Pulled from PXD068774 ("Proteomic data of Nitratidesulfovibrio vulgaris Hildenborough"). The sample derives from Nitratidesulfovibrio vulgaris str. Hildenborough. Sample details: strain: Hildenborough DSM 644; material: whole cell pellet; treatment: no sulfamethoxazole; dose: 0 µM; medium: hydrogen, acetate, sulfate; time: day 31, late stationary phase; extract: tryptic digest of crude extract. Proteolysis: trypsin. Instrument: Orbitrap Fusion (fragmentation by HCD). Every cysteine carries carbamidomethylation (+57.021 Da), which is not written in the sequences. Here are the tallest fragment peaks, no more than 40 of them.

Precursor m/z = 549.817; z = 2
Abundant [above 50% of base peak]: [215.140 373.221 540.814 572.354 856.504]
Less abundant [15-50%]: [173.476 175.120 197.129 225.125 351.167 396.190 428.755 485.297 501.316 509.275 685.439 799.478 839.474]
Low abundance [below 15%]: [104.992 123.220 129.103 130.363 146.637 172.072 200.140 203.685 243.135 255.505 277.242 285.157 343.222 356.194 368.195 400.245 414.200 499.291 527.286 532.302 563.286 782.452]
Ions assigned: {"175.12": "y1", "373.22": "y3", "501.32": "y4", "572.35": "y5", "685.44": "y6", "343.22": "y6(2+)", "799.48": "y7", "400.25": "y7(2+)", "856.50": "y8", "428.76": "y8(2+)", "485.30": "y9(2+)", "243.14": "b2", "414.20": "b4", "527.29": "b5", "356.19": "y3-17", "782.45": "y7-17", "839.47": "y8-17", "225.13": "b2-18", "396.19": "b4-18", "509.28": "b5-18", "215.14": "a2", "499.29": "a5", "540.81": "parent-18(2+)", "172.07": "int(GN)", "200.14": "int(AK)", "285.16": "int(LGN)"}
Best match: ELGNLAKPTR (0.99)
Elemental formula: C47H83N15O15; Calculated mass: 1097.6193 Da; Explained intensity: 87%; Cleavages seen: 8 of 9; Protein: Chaperonin GroEL (groEL, Q72AL6); Position in protein: 130-139; Species: Nitratidesulfovibrio vulgaris; Order not shown by the fragments: P8-T9